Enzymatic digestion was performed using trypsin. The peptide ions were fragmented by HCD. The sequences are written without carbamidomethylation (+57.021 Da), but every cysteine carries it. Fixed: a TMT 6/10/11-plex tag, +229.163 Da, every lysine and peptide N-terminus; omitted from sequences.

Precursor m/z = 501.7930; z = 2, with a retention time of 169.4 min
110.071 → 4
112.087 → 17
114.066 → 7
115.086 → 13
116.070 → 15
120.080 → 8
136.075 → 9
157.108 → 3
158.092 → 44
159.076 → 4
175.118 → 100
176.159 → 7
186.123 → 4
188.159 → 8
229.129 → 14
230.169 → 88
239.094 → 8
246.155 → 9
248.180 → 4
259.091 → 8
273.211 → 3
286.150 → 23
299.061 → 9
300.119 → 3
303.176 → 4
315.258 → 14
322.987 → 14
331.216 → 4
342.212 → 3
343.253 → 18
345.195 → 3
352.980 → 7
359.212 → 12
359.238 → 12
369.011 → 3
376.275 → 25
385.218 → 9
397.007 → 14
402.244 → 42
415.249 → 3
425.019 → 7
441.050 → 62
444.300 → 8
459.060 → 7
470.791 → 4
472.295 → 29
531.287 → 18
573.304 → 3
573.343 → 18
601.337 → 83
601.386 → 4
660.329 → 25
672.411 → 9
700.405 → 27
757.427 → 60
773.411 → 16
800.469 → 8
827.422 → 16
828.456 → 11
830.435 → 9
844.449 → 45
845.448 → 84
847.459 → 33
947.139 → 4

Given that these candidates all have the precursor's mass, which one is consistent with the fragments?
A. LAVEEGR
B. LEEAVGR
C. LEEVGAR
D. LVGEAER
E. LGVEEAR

Candidate C, LEEVGAR. Number of matched b and y ions: 4 for A, 8 for B, 12 for C, 4 for D and 6 for E.

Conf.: near certain
Peak annotations: 112.087 = Imm-R-NH3; 157.108 = y1-H2O; 158.092 = y1-NH3; 175.118 = y1; 229.129 = y2-NH3; 230.169 = intact tag; 246.155 = y2; 259.091 = EE internal; 286.150 = y3-NH3; 303.176 = y3; 315.258 = a1; 343.253 = b1; 385.218 = y4-NH3; 402.244 = y4; 444.300 = a2; 472.295 = b2; 531.287 = y5; 573.343 = a3; 601.337 = b3; 660.329 = y6; 672.411 = a4; 700.405 = b4; 757.427 = b5; 800.469 = a6; 828.456 = b6